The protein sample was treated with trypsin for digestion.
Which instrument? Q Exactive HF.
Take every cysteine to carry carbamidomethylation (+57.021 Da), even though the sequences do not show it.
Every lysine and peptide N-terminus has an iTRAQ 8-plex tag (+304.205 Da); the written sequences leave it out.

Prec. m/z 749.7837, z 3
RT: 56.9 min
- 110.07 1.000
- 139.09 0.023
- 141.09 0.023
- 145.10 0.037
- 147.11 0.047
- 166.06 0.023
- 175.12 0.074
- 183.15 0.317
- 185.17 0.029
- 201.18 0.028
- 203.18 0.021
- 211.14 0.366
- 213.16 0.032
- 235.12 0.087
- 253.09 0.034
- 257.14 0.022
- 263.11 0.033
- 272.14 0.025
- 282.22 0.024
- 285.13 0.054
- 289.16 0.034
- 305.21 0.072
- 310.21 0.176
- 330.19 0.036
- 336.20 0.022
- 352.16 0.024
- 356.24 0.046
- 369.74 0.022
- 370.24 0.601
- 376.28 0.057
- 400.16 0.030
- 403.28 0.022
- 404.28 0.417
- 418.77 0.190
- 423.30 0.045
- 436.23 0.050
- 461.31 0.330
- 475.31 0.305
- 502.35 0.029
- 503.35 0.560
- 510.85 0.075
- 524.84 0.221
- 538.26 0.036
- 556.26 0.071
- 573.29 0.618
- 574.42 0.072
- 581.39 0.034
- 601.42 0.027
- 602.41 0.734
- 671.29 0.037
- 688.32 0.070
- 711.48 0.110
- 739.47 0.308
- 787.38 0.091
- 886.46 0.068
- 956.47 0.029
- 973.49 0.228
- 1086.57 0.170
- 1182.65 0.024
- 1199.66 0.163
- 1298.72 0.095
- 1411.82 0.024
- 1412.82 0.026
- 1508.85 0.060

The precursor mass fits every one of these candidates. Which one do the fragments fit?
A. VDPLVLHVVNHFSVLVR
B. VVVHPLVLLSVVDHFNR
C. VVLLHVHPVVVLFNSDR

Candidate B, VVVHPLVLLSVVDHFNR. Matched ions (b and y): 2 for A, 22 for B and 3 for C.

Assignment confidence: fairly high, 90%
Fragment assignments:
110.07  immonium H
175.12  y1
183.15  internal PL-28
185.17  internal LV-28
211.14  internal PL
213.16  internal LV
235.12  internal HP
253.09  internal DH
257.14  internal HF-28
272.14  y2-17
285.13  internal HF
289.16  y2
310.21  internal PLV
336.20  internal VVH
352.16  internal VDH
370.24  b4^2
376.28  a1
400.16  internal DHF
404.28  b1
418.77  b5^2
423.30  internal PLVL
436.23  y3
475.31  b6^2
503.35  b2
524.84  b7^2
556.26  y4-17
573.29  y4
574.42  a3
581.39  b8^2
602.41  b3
671.29  y5-17
688.32  y5
711.48  a4
739.47  b4
787.38  y6
886.46  y7
956.47  y8-17
973.49  y8
1086.57  y9
1199.66  y10
1298.72  y11
1411.82  y12
1412.82  y12 13C
1508.85  y13